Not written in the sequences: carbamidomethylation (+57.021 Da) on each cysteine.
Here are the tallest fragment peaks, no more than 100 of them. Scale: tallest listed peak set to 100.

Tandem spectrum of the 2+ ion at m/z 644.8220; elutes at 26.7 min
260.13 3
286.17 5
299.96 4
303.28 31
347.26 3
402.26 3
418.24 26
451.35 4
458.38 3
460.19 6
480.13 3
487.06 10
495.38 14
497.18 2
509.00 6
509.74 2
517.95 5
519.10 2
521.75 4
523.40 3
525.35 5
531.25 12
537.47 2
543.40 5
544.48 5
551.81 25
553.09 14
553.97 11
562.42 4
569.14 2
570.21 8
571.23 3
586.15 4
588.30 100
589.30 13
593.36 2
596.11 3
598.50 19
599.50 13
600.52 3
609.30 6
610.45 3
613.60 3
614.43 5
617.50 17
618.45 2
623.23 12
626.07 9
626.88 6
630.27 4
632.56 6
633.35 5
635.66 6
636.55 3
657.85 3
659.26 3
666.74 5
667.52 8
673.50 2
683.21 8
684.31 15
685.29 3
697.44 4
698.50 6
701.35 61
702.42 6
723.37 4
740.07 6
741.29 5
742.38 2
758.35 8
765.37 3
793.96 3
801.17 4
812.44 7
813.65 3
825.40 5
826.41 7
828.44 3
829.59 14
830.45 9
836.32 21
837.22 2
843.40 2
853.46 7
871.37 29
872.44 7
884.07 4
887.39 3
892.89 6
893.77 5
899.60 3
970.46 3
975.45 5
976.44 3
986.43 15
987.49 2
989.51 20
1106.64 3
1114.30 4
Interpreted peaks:
y_2 +QR 303.28
y_3 +D 418.24
y_4 +L 531.25
y_5 +G 588.30
y_7 +QL 829.59
y_8 +C 989.51
y_8^2 495.38
y_9^2 +I 551.81
b_4 460.19
b_7 +QLG 758.35
b_8 +L 871.37
b_9 +D 986.43
y_7-NH3 812.44
b_5-H2O 570.21
b_6-NH3 684.31
b_8-H2O 853.46
y_6 or b_6 701.35
y_5+i 589.30
b_6-NH3+i 685.29
y_7+i 830.45
b_8+i 872.44
b_9+i 987.49
Peptide call: ADICQLGLDQR (very high)
Modifications: only the fixed ones
Calculated mass: 1287.6241 Da
Error: +4.1 ppm
Share of listed intensity explained: 52%
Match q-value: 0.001
Protein's organism: Trypanosoma brucei
Measured neutral mass: 1287.629 Da

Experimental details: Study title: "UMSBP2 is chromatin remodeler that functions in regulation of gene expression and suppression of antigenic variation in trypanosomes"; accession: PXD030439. Sample origin: Trypanosoma brucei. Recorded for this sample: material: cell lysate; treatment: affinity pull-down with TbUMSBP2 bait; extract: high-salt eluate, SDS-PAGE gel band, tryptic digest. Protease used: trypsin. Recorded with CID fragmentation (instrument: LTQ Orbitrap). MS2 resolution: low (0.5 m/z tolerance).